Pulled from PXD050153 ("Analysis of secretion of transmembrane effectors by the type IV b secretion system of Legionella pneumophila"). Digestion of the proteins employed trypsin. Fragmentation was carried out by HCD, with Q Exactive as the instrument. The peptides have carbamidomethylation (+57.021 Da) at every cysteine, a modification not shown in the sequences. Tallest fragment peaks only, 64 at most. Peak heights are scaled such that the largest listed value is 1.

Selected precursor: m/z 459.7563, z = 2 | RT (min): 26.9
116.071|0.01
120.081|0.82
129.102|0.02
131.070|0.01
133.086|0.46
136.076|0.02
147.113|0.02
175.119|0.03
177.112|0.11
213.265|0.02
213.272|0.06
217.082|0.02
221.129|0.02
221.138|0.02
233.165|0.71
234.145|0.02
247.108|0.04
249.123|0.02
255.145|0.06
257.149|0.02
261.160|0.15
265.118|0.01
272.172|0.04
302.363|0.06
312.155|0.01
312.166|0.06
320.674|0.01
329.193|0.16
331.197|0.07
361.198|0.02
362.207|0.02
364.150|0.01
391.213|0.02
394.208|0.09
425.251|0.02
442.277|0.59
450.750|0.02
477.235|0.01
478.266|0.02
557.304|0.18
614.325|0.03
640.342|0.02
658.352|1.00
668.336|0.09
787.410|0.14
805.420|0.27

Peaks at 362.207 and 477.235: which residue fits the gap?
Peak-to-peak difference 115.028; matches aspartate (D), residue mass 115.027.

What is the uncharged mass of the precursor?
With 1.00728 as the proton mass, (m/z − 1.00728) × 2 = 917.498 Da.

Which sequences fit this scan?
1. LFTDLGPR - 99%

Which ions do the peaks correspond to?
175.119: y1+, 272.172: y2+, 329.193: y3+, 442.277: y4+, 557.304: y5+, 658.352: y6+, 805.420: y7+, 261.160: b2+, 362.207: b3+, 477.235: b4+, 255.145: y2-NH3+, 312.166: y3-NH3+, 425.251: y4-NH3+, 640.342: y6-H2O+, 320.674: y6-H2O++, 787.410: y7-H2O+, 394.208: y7-H2O++, 233.165: a2+, 450.750: precursor-H2O++, 217.082: internal TD, 221.129: internal FT-CO, 249.123: internal FT, 364.150: internal FTD, 120.081: imm F

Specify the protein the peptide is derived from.
Large ribosomal subunit protein bL17 (rplQ, Q5ZYL7), residues 79 to 86.

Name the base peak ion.
The annotation at m/z 658.352 is y6+, which stands for the last 6 residues (TDLGPR), charge 1+.

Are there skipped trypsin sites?
No.